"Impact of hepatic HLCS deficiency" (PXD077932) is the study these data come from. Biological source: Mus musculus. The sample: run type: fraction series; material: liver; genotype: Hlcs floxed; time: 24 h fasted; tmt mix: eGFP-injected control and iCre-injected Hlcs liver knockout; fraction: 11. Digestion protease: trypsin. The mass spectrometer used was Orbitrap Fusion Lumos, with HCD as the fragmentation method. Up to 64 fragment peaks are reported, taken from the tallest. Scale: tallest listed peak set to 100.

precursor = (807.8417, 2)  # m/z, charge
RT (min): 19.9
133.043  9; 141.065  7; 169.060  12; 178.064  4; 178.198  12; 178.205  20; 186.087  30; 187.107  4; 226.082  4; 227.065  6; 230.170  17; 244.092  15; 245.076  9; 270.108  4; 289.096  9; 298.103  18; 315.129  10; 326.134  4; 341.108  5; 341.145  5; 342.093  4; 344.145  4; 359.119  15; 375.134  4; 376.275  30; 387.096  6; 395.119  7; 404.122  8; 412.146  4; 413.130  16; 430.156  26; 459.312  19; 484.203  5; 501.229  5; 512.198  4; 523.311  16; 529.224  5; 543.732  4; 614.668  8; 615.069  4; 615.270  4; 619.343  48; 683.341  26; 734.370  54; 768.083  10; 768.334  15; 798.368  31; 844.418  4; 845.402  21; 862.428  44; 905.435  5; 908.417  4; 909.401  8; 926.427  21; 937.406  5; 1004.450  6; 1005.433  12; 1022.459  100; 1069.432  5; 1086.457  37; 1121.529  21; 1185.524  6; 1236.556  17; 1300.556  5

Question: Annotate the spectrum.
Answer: 376.275 (y1 +K[TMT6plex]) | 523.311 (y2 +M[Oxidation]) | 683.341 (y3 +C[Carbamidomethyl]) | 798.368 (y4 +D) | 926.427 (y5 +Q) | 1086.457 (y6 +C[Carbamidomethyl]) | 543.732 (y6²⁺) | 1185.524 (y7 +V) | 1300.556 (y8 +D) | 186.087 (b2 +AN) | 315.129 (b3 +E) | 430.156 (b4 +D) | 529.224 (b5 +V) | 459.312 (y2-CH4SO) | 619.343 (y3-CH4SO) | 734.370 (y4-CH4SO) | 862.428 (y5-CH4SO) | 908.417 (y5-H2O) | 909.401 (y5-NH3) | 1022.459 (y6-CH4SO) | 1069.432 (y6-NH3) | 1121.529 (y7-CH4SO) | 1236.556 (y8-CH4SO) | 169.060 (b2-NH3) | 298.103 (b3-NH3) | 412.146 (b4-H2O) | 413.130 (b4-NH3) | 512.198 (b5-NH3) | 501.229 (a5) | 326.134 (int. EDV-H2O) | 341.108 (int. NED-H2O) | 344.145 (int. EDV) | 359.119 (int. NED) | 375.134 (int. DVC[Carbamidomethyl]) | 404.122 (int. C[Carbamidomethyl]QD) | 133.043 (Imm-C(cam)) | 230.170 (tag ion)

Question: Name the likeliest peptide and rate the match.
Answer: ANEDVC[Carbamidomethyl]QDC[Carbamidomethyl]M[Oxidation]K[TMT6plex]
Estimated confidence: secure, 99%

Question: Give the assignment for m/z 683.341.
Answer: The peak at m/z 683.341 belongs to y3, i.e. the last 3 residues (CMK), charge 1+.

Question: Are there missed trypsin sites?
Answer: Missed cleavages: none.